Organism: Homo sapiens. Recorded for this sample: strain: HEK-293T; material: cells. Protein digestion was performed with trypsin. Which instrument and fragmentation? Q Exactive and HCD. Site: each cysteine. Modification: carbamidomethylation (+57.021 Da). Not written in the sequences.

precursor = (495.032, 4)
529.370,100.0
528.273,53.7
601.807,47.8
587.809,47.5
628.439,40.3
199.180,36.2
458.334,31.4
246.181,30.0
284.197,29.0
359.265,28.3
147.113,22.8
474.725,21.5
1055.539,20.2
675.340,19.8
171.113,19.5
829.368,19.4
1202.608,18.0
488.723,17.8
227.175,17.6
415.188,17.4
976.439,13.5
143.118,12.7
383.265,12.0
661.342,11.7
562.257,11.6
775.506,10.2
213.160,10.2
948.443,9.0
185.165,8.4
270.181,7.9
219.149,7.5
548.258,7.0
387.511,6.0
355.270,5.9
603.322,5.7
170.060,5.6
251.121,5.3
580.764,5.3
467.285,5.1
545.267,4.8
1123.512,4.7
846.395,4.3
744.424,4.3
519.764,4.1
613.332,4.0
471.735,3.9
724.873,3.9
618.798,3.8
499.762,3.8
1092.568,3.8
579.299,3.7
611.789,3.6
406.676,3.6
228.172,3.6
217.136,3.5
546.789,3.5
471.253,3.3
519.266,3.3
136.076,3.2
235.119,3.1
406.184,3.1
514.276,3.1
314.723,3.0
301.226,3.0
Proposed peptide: ILPHHQNTGGFFVAVLVK (confidence 99%)
Chemical formula: C94H145N25O22 | Monoisotopic mass: 1976.0996 Da | Explained intensity: 68% | Cleavages seen: 11 of 17 | Source protein: RNA cytosine C(5)-methyltransferase NSUN2 (NSUN2, Q08J23) | Organism: Homo sapiens | Measured neutral mass: 1976.099 Da | Residues the ladder does not order: P3-T8
Peaks accounted for:
529.37  y5
528.27  b10 2+
601.81  b11 2+
628.44  y6
199.18  a2
458.33  y4
246.18  y2
284.20  AVL internal
359.27  y3
147.11  y1
1055.54  b10
675.34  b12 2+
171.11  VA internal
1202.61  b11
227.18  b2
143.12  VA-CO internal
383.27  VAVL internal
775.51  y7
213.16  VL internal
185.17  VL-CO internal
270.18  VAV internal
519.76  b10-NH3 2+
724.87  b13 2+
499.76  b9 2+
228.17  y2-H2O
471.25  b8 2+
519.27  b10-H2O 2+
235.12  PH internal
314.72  y6 2+